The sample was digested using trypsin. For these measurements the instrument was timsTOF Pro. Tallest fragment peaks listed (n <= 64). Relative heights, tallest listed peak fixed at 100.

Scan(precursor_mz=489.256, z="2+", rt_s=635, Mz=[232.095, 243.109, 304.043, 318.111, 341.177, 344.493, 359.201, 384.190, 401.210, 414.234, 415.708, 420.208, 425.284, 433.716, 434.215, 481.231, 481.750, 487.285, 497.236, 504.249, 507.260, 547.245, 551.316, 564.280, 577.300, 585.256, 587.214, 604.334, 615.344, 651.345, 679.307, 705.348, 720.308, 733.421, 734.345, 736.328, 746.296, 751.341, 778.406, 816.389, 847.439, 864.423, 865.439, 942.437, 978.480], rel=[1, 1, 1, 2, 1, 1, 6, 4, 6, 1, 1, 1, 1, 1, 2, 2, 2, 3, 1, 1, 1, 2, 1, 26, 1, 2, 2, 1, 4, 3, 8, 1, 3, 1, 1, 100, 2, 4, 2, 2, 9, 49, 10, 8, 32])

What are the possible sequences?
LKGDYPER
Reliability: 99%
Close rivals: none

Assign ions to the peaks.
384.190	y3-NH3
414.234	b4
564.280	y4
577.300	b5
679.307	y5
736.328	y6
864.423	y7
Apparently also in the isolation window: ISYQKPDK (2+), giving y4 487.285, y5 615.344, y6 778.406, y7 865.439